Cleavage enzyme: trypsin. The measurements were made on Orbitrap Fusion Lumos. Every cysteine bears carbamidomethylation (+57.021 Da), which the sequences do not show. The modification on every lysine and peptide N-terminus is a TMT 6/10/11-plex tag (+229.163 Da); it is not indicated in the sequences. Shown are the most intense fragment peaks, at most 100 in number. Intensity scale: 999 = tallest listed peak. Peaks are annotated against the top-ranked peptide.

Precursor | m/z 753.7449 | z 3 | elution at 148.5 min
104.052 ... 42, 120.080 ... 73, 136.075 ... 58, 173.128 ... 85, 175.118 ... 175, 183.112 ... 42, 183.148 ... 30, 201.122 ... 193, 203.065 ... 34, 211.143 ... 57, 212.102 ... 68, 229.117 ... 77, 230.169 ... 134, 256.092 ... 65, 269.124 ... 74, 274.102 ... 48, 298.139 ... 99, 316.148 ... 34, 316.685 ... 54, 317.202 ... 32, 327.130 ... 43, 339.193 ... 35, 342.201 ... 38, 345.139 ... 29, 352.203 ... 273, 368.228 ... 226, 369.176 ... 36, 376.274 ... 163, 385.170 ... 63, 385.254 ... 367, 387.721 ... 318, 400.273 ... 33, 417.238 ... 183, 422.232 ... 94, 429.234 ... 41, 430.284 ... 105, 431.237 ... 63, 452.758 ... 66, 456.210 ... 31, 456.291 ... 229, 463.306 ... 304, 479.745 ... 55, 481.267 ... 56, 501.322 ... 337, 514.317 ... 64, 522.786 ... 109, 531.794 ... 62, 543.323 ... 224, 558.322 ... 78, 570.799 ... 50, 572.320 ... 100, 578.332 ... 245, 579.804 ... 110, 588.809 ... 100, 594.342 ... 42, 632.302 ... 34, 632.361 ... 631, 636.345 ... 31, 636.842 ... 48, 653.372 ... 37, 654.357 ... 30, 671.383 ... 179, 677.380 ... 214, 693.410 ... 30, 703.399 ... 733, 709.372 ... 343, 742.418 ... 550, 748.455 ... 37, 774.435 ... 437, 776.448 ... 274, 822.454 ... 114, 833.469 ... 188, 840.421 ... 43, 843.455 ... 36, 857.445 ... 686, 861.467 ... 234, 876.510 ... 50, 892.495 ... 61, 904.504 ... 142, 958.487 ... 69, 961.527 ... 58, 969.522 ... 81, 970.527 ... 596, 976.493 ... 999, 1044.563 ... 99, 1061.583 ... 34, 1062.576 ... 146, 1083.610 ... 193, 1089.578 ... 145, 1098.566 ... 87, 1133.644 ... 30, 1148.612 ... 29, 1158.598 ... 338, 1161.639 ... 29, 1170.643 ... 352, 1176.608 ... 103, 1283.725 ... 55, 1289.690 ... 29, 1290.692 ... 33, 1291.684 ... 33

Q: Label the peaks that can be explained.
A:
m/z 376.274: y1
m/z 463.306: y2
m/z 578.332: y3
m/z 709.372: y4
m/z 822.454: y5
m/z 969.522: y6
m/z 1098.566: y7
m/z 400.273: b2
m/z 514.317: b3
m/z 677.380: b4
m/z 776.448: b5
m/z 833.469: b6
m/z 904.504: b7
m/z 961.527: b8
m/z 1062.576: b9
m/z 1161.639: b10
m/z 1290.692: b11
m/z 1044.563: b9-18
m/z 748.455: a5
m/z 876.510: a7
m/z 1133.644: a10
m/z 104.052: imm(M)
m/z 120.080: imm(F)
m/z 136.075: imm(Y)
m/z 230.169: whole tag

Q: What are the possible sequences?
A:
1. AVNYVGAGTVEFIMDSK	very high

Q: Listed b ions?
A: b2, b3, b4, b5, b6, b7, b8, b9, b10 and b11.

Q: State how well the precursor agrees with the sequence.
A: Against the calculated m/z of 753.7414, the error is +4.7 ppm.

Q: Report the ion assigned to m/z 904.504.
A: Ion b7 is the peak at m/z 904.504: the first 7 residues (AVNYVGA), charge 1+.

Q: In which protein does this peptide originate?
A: Methylcrotonoyl-CoA carboxylase 1 (MCCC1, A0ABI7YYC7), residues 312 to 328.